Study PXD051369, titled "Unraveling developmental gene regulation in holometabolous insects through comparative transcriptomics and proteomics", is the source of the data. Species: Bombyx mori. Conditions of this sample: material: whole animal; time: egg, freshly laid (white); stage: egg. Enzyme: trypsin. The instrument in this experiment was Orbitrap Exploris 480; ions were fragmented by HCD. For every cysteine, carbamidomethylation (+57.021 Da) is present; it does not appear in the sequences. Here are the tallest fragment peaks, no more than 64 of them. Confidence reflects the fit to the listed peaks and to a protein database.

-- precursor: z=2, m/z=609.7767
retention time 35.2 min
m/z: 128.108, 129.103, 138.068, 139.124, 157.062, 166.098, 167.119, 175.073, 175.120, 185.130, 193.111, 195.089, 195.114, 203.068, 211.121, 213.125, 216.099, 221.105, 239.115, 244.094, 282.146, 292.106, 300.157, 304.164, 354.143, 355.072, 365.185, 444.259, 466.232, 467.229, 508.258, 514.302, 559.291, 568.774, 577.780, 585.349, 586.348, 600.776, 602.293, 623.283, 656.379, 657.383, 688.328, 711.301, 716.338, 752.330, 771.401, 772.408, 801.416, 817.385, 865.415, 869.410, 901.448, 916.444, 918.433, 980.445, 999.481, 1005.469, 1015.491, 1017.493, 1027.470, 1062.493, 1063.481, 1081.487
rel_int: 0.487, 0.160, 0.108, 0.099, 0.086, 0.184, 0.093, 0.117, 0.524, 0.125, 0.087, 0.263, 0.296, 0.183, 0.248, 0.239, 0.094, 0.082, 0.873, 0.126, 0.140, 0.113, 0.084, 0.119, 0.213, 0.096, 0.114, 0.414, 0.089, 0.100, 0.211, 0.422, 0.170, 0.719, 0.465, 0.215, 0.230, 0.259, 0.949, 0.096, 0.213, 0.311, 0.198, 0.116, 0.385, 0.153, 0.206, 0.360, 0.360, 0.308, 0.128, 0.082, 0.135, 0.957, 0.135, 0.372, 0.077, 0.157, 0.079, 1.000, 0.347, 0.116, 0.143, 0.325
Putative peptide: HTDLEDSVM(+15.99)R
Match confidence: very strong, 99%
Modifications: oxidation on M9
Calculated mass: 1217.5347 Da
Organism: Bombyx mori
Precursor neutral mass: 1217.539 Da
Residues whose order the peaks leave open: S7-M9
Fragment annotation: 175.120 [y1]; 508.258 [y4]; 623.283 [y5]; 752.330 [y6]; 865.415 [y7]; 980.445 [y8]; 1081.487 [y9]; 239.115 [b2]; 354.143 [b3]; 467.229 [b4]; 711.301 [b6]; 444.259 [y4-CH4SO]; 559.291 [y5-CH4SO]; 688.328 [y6-CH4SO]; 801.416 [y7-CH4SO]; 916.444 [y8-CH4SO]; 1017.493 [y9-CH4SO]; 1063.481 [y9-H2O]; 221.105 [b2-H2O]; 211.121 [a2]; 577.780 [prec-CH4SO++]; 600.776 [prec-H2O++]